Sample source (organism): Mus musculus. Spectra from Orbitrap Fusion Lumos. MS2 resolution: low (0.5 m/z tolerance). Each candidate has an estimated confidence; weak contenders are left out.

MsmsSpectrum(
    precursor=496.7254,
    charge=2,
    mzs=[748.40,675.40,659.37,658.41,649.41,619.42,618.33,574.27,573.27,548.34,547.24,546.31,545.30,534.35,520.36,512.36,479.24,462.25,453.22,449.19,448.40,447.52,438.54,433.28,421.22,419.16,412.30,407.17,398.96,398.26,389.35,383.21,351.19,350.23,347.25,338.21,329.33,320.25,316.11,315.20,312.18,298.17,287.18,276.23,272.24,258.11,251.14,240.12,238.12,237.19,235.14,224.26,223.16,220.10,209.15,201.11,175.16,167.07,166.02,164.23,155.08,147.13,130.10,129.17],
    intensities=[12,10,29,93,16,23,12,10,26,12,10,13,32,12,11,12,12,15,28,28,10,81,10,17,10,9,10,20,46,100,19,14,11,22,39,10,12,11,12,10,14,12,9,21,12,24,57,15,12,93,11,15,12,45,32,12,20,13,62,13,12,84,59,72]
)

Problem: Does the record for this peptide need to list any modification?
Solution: Yes, the following: phosphorylation on T4.

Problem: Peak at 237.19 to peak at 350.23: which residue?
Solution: With a residue mass of 113.08, leucine or isoleucine (L/I) matches the gap of 113.04.

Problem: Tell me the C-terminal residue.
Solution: K (lysine).

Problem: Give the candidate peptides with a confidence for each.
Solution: VHLT[+79.9663]DAEK
Probability correct: 99%

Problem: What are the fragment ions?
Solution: y1 at 147.13; y2 at 276.23; y3 at 347.25; y4 at 462.25; b2 at 237.19; b3 at 350.23; y1-H2O at 129.17; y5-H3PO4 at 545.30; y6-H3PO4 at 658.41; y7-H3PO4^2+ at 398.26; b4-H3PO4 at 433.28; b5-H3PO4 at 548.34; b6-H3PO4 at 619.42; b7-H3PO4 at 748.40; a2 at 209.15; y5-H3PO4 13C at 546.31; y6-H3PO4 13C at 659.37

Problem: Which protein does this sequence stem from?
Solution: Hemoglobin subunit beta-2 (Hbb-b2, P02089), residues 2 to 9 (shared; other genes: 1).

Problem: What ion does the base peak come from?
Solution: The m/z 398.26 peak is y7-H3PO4^2+, meaning the last 7 residues (HLTDAEK), charge 2+ after loss of phosphoric acid.

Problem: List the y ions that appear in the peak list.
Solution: y1, y2, y3 and y4.

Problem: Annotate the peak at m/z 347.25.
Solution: The ion at m/z 347.25 is y3, corresponding to the last 3 residues (AEK), charge 1+.